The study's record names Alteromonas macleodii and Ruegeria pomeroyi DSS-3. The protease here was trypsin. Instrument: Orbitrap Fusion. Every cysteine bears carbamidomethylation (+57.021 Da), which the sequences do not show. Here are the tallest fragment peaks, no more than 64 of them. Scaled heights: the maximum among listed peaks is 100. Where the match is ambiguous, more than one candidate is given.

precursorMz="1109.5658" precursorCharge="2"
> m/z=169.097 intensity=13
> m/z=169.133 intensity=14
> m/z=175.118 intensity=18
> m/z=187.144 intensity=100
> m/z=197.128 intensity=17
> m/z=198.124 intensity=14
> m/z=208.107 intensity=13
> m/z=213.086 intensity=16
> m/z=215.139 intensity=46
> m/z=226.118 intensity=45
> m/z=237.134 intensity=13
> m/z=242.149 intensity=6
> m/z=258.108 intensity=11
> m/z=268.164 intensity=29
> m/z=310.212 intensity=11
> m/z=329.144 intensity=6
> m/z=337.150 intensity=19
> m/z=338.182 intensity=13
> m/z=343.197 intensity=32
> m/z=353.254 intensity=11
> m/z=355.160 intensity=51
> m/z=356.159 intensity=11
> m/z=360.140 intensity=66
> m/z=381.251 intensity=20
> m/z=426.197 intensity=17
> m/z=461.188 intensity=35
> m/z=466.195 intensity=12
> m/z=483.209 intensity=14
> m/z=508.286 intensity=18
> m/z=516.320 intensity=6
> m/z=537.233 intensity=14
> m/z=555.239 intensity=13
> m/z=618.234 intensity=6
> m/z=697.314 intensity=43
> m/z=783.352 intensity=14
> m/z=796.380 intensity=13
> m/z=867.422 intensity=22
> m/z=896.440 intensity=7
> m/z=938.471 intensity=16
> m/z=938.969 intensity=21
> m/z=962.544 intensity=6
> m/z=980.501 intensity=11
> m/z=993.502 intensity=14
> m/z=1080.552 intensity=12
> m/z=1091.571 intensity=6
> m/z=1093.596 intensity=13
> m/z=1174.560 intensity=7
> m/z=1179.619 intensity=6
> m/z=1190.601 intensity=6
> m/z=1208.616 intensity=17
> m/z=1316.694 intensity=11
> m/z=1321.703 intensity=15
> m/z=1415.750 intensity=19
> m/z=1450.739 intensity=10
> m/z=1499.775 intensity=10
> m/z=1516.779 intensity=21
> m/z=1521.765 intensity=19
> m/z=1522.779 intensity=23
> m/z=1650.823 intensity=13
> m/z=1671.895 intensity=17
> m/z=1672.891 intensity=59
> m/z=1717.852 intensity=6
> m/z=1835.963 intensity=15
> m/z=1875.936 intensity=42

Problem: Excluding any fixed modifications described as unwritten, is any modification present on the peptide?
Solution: No, nothing to report.

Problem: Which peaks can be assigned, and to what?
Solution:
360.140,y3
461.188,y4
697.314,y6
796.380,y7
867.422,y8
980.501,y9
1093.596,y10
1208.616,y11
1321.703,y12
1450.739,y13
1521.765,y14
1650.823,y15
1875.936,y17
938.471,y17^2+
215.139,b2
343.197,b3
1190.601,y11-H2O
197.128,b2-H2O
187.144,a2
198.124,int QP-CO
213.086,int PD
226.118,int QP
237.134,int VH
242.149,int IQ
258.108,int QE
329.144,int QEA
337.150,int PQE-H2O
338.182,int HVT
355.160,int PQE
426.197,int PQEA
555.239,int PQEAE
938.969,y17^2+ M+1
1522.779,y14 M+1

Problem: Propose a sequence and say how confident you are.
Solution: TIQPQEAELDLLAVHVTPDE (confident, 99%)

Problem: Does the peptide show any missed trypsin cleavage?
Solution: No missed cleavages.

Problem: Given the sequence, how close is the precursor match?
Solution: Compared with the calculated m/z (1109.5655), the error amounts to +0.2 ppm.